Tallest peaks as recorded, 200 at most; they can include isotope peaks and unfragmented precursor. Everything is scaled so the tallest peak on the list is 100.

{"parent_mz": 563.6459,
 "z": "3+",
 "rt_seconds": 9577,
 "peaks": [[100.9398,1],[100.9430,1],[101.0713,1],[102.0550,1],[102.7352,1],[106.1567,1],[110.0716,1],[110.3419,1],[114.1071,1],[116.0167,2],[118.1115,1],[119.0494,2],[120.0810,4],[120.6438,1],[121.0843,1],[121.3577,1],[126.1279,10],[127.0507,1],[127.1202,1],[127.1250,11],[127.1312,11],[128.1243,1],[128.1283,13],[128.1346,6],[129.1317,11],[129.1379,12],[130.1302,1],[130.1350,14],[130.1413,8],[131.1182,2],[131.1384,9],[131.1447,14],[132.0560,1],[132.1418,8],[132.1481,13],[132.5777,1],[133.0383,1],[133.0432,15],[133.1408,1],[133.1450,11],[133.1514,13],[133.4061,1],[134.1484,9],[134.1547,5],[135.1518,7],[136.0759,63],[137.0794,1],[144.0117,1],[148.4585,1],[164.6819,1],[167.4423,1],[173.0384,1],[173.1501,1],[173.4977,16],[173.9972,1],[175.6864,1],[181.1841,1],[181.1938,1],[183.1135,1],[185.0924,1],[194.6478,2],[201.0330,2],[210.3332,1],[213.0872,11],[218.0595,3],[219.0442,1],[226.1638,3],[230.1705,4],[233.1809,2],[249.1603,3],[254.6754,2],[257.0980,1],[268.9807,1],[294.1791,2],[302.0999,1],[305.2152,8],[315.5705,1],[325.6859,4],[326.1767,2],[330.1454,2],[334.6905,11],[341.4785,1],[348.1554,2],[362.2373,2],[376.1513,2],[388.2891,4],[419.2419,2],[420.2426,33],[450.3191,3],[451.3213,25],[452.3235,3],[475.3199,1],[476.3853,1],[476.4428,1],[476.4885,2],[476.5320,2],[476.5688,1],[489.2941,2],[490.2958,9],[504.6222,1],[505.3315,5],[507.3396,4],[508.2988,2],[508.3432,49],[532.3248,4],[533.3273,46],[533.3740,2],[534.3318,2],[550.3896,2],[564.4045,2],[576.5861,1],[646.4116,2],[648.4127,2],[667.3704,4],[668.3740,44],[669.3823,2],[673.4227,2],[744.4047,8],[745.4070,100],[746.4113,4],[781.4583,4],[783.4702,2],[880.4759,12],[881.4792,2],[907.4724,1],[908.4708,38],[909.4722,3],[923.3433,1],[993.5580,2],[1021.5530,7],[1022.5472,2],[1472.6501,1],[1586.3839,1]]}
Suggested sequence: [TMTpro]-DIPDYLC[Carbamidomethyl]GK[TMTpro] - 99%
Mods: a TMTpro tag on the N-terminus, carbamidomethylation on C7 and a TMTpro tag on K9
Calculated mass: 1687.9100 Da
Intensity explained: 82%
Cleavages seen: 7 of 8
Protein: E3 ubiquitin-protein ligase CHIP (Stub1, Q9WUD1)
Location: 227-235
Species: Mus musculus
Order not fixed by the main ion series: P3-D4
Fragment matches: 126.1279 is reporter ion, 127.1202 is reporter ion, 127.1250 is reporter ion, 127.1312 is reporter ion, 128.1243 is reporter ion, 128.1283 is reporter ion, 128.1346 is reporter ion, 129.1317 is reporter ion, 129.1379 is reporter ion, 130.1302 is reporter ion, 130.1350 is reporter ion, 130.1413 is reporter ion, 131.1384 is reporter ion, 131.1447 is reporter ion, 132.1418 is reporter ion, 132.1481 is reporter ion, 133.0432 is C(cam) immonium, 133.1408 is reporter ion, 133.1450 is reporter ion, 133.1514 is reporter ion, 134.1484 is reporter ion, 134.1547 is reporter ion, 135.1518 is reporter ion, 136.0759 is Y immonium, 137.0794 is Y immonium isotope, 185.0924 is int PD-CO, 213.0872 is int PD, 218.0595 is int C[Carbamidomethyl]G, 226.1638 is y(1)++, 254.6754 is y(2)++, 305.2152 is whole tag, 326.1767 is y(3)-NH3++, 334.6905 is y(3)++, 376.1513 is int PDY, 420.2426 is b(1)+, 451.3213 is y(1)+, 452.3235 is y(1)+ isotope, 505.3315 is a(2)+, 508.3432 is y(2)+, 533.3273 is b(2)+, 534.3318 is b(2)+ isotope, 668.3740 is y(3)+, 669.3823 is y(3)+ isotope, 745.4070 is b(4)+, 746.4113 is b(4)+ isotope, 781.4583 is y(4)+, 880.4759 is a(5)+, 881.4792 is a(5)+ isotope, 908.4708 is b(5)+, 909.4722 is b(5)+ isotope, 993.5580 is a(6)+, 1021.5530 is b(6)+, 1022.5472 is b(6)+ isotope

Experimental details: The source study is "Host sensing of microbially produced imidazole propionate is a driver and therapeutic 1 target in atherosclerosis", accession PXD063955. Derived from Mus musculus. The sample was digested using trypsin. Fragmentation by HCD; spectra measured on Orbitrap Fusion.